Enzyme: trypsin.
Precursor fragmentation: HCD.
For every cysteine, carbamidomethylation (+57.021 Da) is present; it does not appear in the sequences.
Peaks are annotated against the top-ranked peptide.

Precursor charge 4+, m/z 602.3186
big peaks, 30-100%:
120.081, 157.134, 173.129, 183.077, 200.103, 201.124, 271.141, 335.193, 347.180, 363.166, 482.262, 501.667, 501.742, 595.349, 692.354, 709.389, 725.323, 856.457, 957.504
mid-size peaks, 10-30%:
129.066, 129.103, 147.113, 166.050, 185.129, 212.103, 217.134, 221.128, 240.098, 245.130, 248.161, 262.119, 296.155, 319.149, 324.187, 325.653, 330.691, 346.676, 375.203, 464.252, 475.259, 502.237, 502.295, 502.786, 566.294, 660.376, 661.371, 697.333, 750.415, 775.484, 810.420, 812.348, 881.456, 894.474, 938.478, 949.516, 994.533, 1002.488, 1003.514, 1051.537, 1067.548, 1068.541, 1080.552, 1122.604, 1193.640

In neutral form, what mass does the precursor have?
It comes to 2405.245 Da, via (m/z − 1.00728) × 4.

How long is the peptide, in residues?
A total of 21 residues.

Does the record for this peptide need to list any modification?
No reportable modification.

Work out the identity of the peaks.
147.113 [y1+], 248.161 [y2+], 335.193 [y3+], 482.262 [y4+], 595.349 [y5+], 709.389 [y6+], 856.457 [y7+], 957.504 [y8+], 200.103 [b2+], 271.141 [b3+], 949.516 [b9+], 475.259 [b9++], 1080.552 [b10+], 1193.640 [b11+], 129.103 [y1-H2O+], 464.252 [y4-H2O+], 1067.548 [y9-H2O+], 1003.514 [y17-NH3++], 183.077 [b2-NH3+], 157.134 [AI-CO internal], 173.129 [IS-CO internal], 185.129 [AI internal], 201.124 [IS internal], 245.130 [MI internal], 262.119 [FN internal], 363.166 [TFN internal], 375.203 [FNL internal], 502.237 [EMIQ internal], 120.081 [imm(F)]

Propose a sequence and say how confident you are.
AQAISVLHEMIQQTFNLFSTK
Probability correct: 99%